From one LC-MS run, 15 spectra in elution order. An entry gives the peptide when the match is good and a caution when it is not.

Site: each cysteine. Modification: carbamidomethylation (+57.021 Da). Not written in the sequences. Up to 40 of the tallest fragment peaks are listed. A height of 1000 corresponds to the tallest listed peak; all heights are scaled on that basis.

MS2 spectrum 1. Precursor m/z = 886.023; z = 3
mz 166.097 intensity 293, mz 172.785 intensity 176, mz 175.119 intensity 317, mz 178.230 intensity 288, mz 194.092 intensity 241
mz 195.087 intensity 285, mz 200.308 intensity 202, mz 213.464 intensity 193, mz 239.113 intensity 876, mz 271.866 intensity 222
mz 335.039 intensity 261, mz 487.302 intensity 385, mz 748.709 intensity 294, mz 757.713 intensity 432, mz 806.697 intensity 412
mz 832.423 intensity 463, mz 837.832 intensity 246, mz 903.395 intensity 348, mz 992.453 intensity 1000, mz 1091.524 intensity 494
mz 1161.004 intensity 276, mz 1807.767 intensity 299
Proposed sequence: HTPNTSDNEGS(ph)DTEVCGSNSPSKR - low or HTPNTS(ph)DNEGSDTEVCGSNSPSKR - very low or HTPNTSDNEGSDT(ph)EVCGSNSPSKR - very low or HTPNT(ph)SDNEGSDTEVCGSNSPSKR - very low
The peaks do not settle the modification site.
Peak identities under the best match: 175.119 [y1] | 239.113 [b2] | 487.302 [y4] | 832.423 [y8] | 903.395 [y17-H3PO4 2+] | 992.453 [y9] | 1091.524 [y10]

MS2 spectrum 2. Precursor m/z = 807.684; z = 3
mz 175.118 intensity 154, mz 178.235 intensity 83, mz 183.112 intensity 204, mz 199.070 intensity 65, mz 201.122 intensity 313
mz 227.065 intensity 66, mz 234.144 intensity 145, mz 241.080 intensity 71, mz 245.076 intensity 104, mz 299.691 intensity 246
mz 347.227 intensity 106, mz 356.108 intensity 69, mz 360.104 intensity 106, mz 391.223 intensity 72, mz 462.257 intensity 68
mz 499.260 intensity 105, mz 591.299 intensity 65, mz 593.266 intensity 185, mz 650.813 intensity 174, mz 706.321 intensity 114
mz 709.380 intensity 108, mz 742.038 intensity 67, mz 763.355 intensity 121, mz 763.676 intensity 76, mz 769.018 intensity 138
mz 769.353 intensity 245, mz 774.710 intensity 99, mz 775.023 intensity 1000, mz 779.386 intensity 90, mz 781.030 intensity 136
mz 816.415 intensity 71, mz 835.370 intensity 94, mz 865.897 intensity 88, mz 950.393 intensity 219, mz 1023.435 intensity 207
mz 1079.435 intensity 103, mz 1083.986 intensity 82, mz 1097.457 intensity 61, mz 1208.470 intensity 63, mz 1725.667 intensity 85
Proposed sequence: RASYDSVEDSSESENS(ph)PVARR - high
Peak identities: 175.118 [y1] | 227.065 [ED-H2O internal] | 245.076 [ED internal] | 299.691 [y5 2+] | 391.223 [y7-H3PO4 2+] | 499.260 [y9-H3PO4 2+] | 593.266 [b5] | 650.813 [y12-H3PO4 2+] | 775.023 [prec-H3PO4 3+] | 865.897 [y16-H3PO4 2+] | 1023.435 [b9] | 1083.986 [y20-H3PO4 2+] | 1725.667 [b16-H3PO4]

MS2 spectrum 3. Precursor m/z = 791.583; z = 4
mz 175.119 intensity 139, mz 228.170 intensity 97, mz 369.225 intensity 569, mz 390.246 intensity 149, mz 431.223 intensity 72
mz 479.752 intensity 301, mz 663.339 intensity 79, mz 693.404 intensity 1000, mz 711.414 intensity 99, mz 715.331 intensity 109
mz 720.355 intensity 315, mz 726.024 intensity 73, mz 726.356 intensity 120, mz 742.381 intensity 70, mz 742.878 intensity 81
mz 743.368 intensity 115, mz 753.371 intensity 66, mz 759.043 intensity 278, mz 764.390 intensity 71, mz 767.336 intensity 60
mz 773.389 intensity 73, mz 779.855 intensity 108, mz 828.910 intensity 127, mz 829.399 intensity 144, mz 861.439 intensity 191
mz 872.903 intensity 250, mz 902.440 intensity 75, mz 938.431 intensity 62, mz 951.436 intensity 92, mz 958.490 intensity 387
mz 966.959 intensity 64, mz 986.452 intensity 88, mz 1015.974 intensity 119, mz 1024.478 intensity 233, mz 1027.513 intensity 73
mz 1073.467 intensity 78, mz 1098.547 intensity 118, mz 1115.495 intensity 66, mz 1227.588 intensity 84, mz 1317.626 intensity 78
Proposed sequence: S(ph)ASQERS(ph)LDEGVSVEGEKEHEPHSSHR - very low or S(ph)AS(ph)QERSLDEGVSVEGEKEHEPHSSHR - very low or SAS(ph)QERS(ph)LDEGVSVEGEKEHEPHSSHR - very low
The peaks do not settle the modification site.
Peak identities under the best match: 175.119 [y1] | 715.331 [y12 2+] | 720.355 [y6] | 779.855 [y13 2+] | 872.903 [y15 2+] | 986.452 [y8] | 1115.495 [y9]

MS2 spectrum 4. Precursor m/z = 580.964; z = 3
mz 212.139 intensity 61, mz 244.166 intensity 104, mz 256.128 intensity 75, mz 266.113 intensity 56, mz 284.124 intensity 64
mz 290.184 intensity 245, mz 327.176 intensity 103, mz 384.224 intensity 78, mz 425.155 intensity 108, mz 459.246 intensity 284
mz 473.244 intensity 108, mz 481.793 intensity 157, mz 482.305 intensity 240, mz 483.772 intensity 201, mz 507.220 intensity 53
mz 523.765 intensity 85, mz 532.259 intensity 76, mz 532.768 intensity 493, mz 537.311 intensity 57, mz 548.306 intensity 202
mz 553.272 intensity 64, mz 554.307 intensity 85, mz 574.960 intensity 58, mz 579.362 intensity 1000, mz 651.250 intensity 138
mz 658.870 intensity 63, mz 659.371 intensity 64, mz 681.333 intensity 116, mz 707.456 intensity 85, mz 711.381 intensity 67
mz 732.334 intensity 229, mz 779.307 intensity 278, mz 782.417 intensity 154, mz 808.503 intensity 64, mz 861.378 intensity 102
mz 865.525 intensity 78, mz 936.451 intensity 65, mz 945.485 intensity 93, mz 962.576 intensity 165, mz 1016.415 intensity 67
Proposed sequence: TRS(ph)PEQPGTKPPLPR - high or T(ph)RSPEQPGTKPPLPR - very low
The peaks do not settle the modification site.
Peak identities under the best match: 256.128 [PGT internal] | 290.184 [y5 2+] | 327.176 [b3-H3PO4] | 384.224 [PGTK internal] | 425.155 [b3] | 481.793 [y9 2+] | 482.305 [y4] | 537.311 [y10-NH3 2+] | 548.306 [prec-H3PO4 3+] | 553.272 [b5-H3PO4] | 574.960 [prec-H2O 3+] | 579.362 [y5] | 651.250 [b5] | 658.870 [y12 2+] | 659.371 [y12 2+ isotope] | 681.333 [b6-H3PO4] | 707.456 [y6] | 779.307 [b6] | 808.503 [y7] | 865.525 [y8] | 936.451 [b9-H3PO4] | 962.576 [y9] | 1016.415 [b9-H2O]

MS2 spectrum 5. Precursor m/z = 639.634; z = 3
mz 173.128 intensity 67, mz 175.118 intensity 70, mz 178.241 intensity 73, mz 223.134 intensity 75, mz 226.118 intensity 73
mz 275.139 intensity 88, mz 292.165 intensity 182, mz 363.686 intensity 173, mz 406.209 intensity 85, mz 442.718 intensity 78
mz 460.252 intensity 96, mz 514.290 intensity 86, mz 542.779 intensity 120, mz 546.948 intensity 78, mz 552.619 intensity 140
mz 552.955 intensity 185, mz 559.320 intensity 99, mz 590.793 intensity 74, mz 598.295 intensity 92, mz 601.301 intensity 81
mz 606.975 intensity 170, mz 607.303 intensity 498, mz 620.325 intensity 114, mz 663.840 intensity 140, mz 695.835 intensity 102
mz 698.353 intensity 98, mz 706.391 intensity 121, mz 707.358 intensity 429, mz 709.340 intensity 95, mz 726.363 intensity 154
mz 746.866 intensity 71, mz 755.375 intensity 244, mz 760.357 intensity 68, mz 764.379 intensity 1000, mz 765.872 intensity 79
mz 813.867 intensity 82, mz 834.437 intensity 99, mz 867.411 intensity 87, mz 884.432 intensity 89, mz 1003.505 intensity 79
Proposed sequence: YKNSLETVGTPDS(ph)GRGR - very high
Peak identities: 175.118 [y1] | 223.134 [y4 2+] | 275.139 [b2-NH3] | 292.165 [b2] | 363.686 [y7-H3PO4 2+] | 406.209 [b3] | 442.718 [y9-H3PO4 2+] | 514.290 [y5-H3PO4] | 542.779 [y11-H3PO4 2+] | 606.975 [prec-H3PO4 3+] | 607.303 [y12-H3PO4 2+] | 663.840 [y13-H3PO4 2+] | 707.358 [y14-H3PO4 2+] | 726.363 [y7-H3PO4] | 764.379 [y15-H3PO4 2+] | 884.432 [y9-H3PO4]

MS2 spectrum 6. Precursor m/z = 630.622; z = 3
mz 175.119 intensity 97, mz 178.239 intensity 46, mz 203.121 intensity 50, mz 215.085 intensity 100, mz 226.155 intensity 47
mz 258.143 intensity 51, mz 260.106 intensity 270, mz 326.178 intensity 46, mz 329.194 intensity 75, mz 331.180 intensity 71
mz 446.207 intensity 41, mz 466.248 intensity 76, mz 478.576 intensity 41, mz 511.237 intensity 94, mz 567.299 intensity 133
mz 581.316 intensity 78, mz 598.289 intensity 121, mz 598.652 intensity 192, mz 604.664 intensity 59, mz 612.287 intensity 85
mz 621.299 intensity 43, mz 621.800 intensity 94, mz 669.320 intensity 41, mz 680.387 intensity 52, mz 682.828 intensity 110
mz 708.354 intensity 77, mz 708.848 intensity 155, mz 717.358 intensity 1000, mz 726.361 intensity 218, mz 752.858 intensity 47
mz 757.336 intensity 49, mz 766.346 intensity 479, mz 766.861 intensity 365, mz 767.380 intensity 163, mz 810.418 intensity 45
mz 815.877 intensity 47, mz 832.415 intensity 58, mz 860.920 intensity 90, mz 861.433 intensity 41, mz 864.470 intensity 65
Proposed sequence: AGMVPSRS(ph)CPSITHGPR - low or AGMVPS(ph)RSCPSITHGPR - low or AGMVPSRSCPS(ph)ITHGPR - very low
The peaks do not settle the modification site.
Peak identities under the best match: 175.119 [y1] | 260.106 [b3] | 329.194 [y3] | 466.248 [y4] | 567.299 [y5] | 680.387 [y6] | 717.358 [y13-H3PO4 2+] | 757.336 [y13-H2O 2+] | 766.346 [y13 2+] | 815.877 [y14 2+] | 832.415 [y15-H3PO4 2+] | 860.920 [y16-H3PO4 2+] | 864.470 [y8]

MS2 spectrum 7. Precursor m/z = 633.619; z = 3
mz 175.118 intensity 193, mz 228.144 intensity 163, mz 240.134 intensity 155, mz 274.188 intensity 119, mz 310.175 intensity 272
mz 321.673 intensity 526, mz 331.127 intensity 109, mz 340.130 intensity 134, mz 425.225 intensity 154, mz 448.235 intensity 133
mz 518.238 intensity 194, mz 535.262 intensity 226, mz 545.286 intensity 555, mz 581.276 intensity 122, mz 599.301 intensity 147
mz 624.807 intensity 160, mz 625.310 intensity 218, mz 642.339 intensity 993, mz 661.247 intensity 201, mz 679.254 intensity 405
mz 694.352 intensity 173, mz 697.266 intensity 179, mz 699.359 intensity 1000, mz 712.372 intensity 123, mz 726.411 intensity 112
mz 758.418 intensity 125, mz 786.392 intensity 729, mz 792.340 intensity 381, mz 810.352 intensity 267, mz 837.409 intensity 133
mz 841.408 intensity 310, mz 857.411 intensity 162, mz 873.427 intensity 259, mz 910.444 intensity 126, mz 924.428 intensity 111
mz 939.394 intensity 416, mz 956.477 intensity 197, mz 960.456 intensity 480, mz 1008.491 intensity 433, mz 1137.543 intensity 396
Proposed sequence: RAS(ph)QSSLESSSGPPCIR - high or RASQS(ph)SLESSSGPPCIR - very low
The peaks do not settle the modification site.
Peak identities under the best match: 175.118 [y1] | 228.144 [b2] | 321.673 [y5 2+] | 340.130 [b6-H2O 2+] | 425.225 [b4-H3PO4] | 448.235 [y3] | 545.286 [y4] | 625.310 [y5-NH3] | 642.339 [y5] | 679.254 [b6-H2O] | 697.266 [b6] | 699.359 [y6] | 712.372 [b7-H3PO4] | 786.392 [y7] | 792.340 [b7-H2O] | 810.352 [b7] | 841.408 [b8-H3PO4] | 873.427 [y8] | 939.394 [b8] | 960.456 [y9]

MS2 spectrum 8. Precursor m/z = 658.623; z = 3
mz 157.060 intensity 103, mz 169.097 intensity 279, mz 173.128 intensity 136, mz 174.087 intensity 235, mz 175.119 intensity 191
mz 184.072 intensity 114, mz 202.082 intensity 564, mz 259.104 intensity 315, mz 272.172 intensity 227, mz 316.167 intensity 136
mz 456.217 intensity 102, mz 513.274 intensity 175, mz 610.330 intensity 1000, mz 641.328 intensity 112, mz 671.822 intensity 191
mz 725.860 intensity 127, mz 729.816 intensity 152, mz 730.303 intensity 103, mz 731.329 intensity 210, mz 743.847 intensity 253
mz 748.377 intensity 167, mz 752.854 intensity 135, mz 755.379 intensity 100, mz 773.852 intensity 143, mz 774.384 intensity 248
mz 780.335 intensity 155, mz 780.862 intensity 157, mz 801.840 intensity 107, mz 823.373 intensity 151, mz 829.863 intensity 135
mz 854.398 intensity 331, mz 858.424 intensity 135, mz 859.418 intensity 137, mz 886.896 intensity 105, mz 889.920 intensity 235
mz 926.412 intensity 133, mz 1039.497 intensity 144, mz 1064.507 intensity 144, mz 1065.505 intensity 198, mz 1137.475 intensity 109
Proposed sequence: NSGLGSPSHLCSS(ph)PPGPSR - moderate or NSGLGSPSHLCS(ph)SPPGPSR - very low
The peaks do not settle the modification site.
Peak identities under the best match: 174.087 [a2] | 175.119 [y1] | 184.072 [b2-H2O] | 202.082 [b2] | 259.104 [b3] | 513.274 [y5] | 610.330 [y6] | 729.816 [y13 2+] | 752.854 [y15-H3PO4 2+] | 801.840 [y15 2+] | 886.896 [y17 2+] | 926.412 [y9-H3PO4] | 1039.497 [y10-H3PO4] | 1137.475 [y10]

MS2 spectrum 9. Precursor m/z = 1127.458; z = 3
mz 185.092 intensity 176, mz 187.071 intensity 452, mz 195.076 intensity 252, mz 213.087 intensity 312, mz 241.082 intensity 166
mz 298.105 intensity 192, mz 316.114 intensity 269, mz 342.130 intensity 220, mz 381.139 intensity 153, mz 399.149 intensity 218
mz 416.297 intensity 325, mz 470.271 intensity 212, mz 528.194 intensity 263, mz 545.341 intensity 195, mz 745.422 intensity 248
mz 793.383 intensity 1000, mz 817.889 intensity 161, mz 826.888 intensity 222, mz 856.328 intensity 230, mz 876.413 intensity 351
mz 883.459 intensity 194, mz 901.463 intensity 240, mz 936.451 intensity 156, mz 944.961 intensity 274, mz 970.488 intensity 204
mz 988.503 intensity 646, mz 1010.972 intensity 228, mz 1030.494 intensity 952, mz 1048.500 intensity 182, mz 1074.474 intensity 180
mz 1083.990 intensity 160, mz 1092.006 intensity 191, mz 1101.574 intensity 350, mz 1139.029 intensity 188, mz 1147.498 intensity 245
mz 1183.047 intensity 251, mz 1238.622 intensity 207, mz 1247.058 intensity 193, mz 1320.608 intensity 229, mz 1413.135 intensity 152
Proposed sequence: ETEGEEQAQYMHVGS(ph)CQHLSSS(ph)AEELRK - very low or ETEGEEQAQY(ph)MHVGSCQHLSSS(ph)AEELRK - very low or ETEGEEQAQYMHVGS(ph)CQHLSS(ph)SAEELRK - very low or ETEGEEQAQY(ph)MHVGSCQHLSS(ph)SAEELRK - very low
The peaks do not settle the modification site.
Peak identities under the best match: 213.087 [b2-H2O] | 298.105 [EGE-H2O internal] | 316.114 [EGE internal] | 342.130 [b3-H2O] | 399.149 [b4-H2O] | 416.297 [y3] | 528.194 [b5-H2O] | 545.341 [y4] | 745.422 [y6] | 856.328 [b8-H2O] | 901.463 [y8-H3PO4] | 988.503 [y9-H3PO4] | 1101.574 [y10-H3PO4]

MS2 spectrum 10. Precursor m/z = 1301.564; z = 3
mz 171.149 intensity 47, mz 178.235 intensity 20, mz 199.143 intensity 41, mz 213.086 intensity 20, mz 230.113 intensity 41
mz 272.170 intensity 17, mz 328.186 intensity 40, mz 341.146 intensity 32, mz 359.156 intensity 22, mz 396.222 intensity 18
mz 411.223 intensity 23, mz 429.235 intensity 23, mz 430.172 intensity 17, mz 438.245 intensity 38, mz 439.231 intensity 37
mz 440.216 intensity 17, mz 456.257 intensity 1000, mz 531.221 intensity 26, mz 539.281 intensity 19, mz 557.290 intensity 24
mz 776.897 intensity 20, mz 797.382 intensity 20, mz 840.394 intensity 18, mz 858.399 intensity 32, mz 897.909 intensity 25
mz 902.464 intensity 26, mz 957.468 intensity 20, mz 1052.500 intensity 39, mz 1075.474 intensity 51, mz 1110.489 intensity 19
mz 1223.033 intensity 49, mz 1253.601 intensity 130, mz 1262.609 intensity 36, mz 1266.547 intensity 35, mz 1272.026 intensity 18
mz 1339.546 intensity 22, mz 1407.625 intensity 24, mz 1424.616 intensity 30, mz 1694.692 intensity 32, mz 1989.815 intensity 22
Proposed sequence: VVETQWDVSSAASPES(ph)PEECARPEEPASPEDPPSR - high
Peak identities: 171.149 [a2] | 199.143 [b2] | 213.086 [DP internal] | 230.113 [TQ internal] | 328.186 [b3] | 341.146 [ETQ-H2O internal] | 359.156 [ETQ internal] | 411.223 [b4-H2O] | 429.235 [b4] | 430.172 [QWD internal] | 438.245 [y4-H2O] | 439.231 [y4-NH3] | 456.257 [y4] | 531.221 [TQWD internal] | 539.281 [b5-H2O] | 557.290 [b5] | 797.382 [y7] | 840.394 [b7-H2O] | 858.399 [b7] | 897.909 [y16 2+] | 957.468 [b8] | 1052.500 [y10] | 1075.474 [y19 2+] | 1223.033 [y22-H3PO4 2+] | 1266.547 [y23-H3PO4 2+] | 1272.026 [y22 2+] | 1407.625 [y13] | 1424.616 [y27-H3PO4 2+]

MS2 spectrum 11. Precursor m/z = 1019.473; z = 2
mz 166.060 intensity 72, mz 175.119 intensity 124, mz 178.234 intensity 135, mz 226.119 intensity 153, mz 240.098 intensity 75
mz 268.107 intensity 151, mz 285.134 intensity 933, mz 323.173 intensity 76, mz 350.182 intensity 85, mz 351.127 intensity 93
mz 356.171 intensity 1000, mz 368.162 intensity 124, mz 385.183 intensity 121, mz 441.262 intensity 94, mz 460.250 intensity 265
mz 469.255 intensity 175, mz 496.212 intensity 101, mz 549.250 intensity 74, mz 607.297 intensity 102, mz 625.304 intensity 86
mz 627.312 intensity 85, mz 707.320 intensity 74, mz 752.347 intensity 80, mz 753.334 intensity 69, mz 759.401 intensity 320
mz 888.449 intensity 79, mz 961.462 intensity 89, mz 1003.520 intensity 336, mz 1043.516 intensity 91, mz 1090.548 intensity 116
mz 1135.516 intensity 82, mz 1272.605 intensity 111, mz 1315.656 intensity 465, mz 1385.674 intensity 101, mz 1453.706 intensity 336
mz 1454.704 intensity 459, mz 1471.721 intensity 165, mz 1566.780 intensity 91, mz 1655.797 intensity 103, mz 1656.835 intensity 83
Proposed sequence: FHALSS(ph)PQSPFPTTPTSR - high or FHALS(ph)SPQSPFPTTPTSR - very low
The peaks do not settle the modification site.
Peak identities under the best match: 175.119 [y1] | 226.119 [PQ internal] | 285.134 [b2] | 356.171 [b3] | 441.262 [a4] | 460.250 [y4] | 469.255 [b4] | 625.304 [b6-H3PO4] | 759.401 [y7] | 888.449 [y8-H2O] | 1003.520 [y9] | 1090.548 [y10] | 1315.656 [y12] | 1471.721 [y14-H3PO4]

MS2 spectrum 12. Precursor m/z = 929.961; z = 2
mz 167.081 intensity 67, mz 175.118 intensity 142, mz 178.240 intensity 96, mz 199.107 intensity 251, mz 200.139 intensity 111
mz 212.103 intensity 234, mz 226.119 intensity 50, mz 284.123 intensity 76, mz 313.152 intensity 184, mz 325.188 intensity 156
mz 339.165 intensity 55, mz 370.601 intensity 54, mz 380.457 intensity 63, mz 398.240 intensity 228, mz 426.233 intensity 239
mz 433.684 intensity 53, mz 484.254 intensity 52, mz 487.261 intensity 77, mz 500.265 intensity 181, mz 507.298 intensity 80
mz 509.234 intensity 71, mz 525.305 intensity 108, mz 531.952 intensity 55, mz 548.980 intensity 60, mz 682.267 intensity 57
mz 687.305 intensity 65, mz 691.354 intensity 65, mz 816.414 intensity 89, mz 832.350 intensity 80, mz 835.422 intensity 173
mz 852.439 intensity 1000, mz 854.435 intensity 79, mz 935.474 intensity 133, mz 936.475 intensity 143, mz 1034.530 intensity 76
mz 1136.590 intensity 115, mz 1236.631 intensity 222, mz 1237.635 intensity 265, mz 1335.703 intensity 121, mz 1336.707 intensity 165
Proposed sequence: TPNIVTTVT(ph)PPGTPPMR - very high
Peak identities: 175.118 [y1] | 199.107 [b2] | 212.103 [PN internal] | 313.152 [b3] | 325.188 [PNI internal] | 398.240 [a4] | 426.233 [b4] | 500.265 [y4] | 507.298 [b5-H2O] | 525.305 [b5] | 835.422 [y8-NH3] | 852.439 [y8] | 935.474 [y9-H3PO4] | 936.475 [y9-H3PO4 isotope] | 1236.631 [y12-H3PO4] | 1237.635 [y12-H3PO4 isotope] | 1335.703 [y13-H3PO4] | 1336.707 [y13-H3PO4 isotope]

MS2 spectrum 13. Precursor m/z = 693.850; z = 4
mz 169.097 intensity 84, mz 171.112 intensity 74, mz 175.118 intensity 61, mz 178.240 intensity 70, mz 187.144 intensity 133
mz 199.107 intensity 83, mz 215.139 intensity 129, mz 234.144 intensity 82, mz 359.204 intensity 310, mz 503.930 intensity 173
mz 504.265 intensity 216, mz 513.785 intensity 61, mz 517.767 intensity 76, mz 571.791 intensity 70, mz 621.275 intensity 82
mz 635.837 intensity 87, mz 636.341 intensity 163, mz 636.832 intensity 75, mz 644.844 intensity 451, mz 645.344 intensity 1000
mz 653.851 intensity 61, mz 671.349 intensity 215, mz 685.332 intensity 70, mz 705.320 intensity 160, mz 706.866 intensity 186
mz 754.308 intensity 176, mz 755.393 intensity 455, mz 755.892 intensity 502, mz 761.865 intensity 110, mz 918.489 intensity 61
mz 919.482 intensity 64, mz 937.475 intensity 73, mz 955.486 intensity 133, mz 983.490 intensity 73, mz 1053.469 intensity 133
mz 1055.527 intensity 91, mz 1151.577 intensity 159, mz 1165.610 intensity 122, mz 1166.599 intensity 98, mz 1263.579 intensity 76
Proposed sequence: LRLEAS(ph)TSDPLPAGGGSVLPGSRDPSR - very low or LRLEASTS(ph)DPLPAGGGSVLPGSRDPSR - very low or LRLEAST(ph)SDPLPAGGGSVLPGSRDPSR - very low
The peaks do not settle the modification site.
Peak identities under the best match: 175.118 [y1] | 359.204 [y3] | 503.930 [y16 3+] | 504.265 [y16 3+ isotope] | 671.349 [y14 2+] | 706.866 [y15 2+] | 755.393 [y16 2+] | 755.892 [y16 2+ isotope] | 955.486 [b9-H3PO4] | 1053.469 [b9] | 1165.610 [b11-H3PO4]

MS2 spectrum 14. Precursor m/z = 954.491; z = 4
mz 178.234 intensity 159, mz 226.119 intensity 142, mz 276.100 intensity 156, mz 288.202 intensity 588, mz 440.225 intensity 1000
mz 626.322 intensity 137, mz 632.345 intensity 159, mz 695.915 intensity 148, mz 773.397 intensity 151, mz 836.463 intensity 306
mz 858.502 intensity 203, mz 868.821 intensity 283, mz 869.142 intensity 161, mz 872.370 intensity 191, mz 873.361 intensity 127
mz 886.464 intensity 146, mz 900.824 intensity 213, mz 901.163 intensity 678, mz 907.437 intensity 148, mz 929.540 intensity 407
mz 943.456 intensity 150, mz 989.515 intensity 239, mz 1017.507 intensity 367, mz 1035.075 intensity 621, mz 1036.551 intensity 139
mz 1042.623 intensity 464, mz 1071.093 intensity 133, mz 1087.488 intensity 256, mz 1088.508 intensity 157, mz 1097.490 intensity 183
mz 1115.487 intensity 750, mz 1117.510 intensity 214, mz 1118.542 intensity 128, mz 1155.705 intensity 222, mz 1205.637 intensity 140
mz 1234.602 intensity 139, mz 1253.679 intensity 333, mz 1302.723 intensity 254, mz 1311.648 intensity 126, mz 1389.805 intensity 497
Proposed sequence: REAT(ph)PPGTPGAPPPPATAPGPGGATAAPHLLAASILADLR - moderate or REATPPGT(ph)PGAPPPPATAPGPGGATAAPHLLAASILADLR - very low
The peaks do not settle the modification site.
Peak identities under the best match: 226.119 [PGA internal] | 288.202 [y2] | 440.225 [b4-H3PO4] | 858.502 [y8] | 872.370 [b8-H2O] | 900.824 [y29 3+] | 929.540 [y9] | 1017.507 [b11-H3PO4] | 1035.075 [y22 2+] | 1042.623 [y10] | 1087.488 [a11] | 1115.487 [b11] | 1155.705 [y11] | 1253.679 [y27 2+] | 1389.805 [y13]

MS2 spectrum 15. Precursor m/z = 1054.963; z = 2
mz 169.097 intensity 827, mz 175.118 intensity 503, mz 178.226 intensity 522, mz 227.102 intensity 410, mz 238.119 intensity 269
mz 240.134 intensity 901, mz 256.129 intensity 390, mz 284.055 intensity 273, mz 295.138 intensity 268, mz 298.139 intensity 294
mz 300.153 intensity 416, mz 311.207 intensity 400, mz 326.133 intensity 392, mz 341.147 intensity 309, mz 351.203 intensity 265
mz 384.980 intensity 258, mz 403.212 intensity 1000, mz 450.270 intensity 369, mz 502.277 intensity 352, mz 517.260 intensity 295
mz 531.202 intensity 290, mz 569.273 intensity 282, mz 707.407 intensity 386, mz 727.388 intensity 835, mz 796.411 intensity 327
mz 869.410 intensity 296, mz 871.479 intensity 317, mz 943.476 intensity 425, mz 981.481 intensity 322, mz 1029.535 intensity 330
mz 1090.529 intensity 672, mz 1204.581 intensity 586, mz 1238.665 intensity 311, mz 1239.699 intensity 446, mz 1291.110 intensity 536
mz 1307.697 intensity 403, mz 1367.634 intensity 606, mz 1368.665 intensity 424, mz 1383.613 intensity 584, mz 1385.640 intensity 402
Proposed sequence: ATENDIYNFFS(ph)PLNPMR - very high
Peak identities: 175.118 [y1] | 403.212 [y3] | 517.260 [y4] | 531.202 [b5] | 727.388 [y6] | 796.411 [y7-H3PO4] | 943.476 [y8-H3PO4] | 1204.581 [y10-H3PO4] | 1367.634 [y11-H3PO4]

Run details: The biological material was derived from Mus musculus. Conditions of this sample: strain: C57; material: sensorimotor cortex homogenate; treatment: alpha-synuclein preformed fibrils; time: 3 months post-injection; extract: phosphopeptide enrichment (PolyMAC). Protease: trypsin. Data were collected with HCD fragmentation on Orbitrap Fusion Lumos.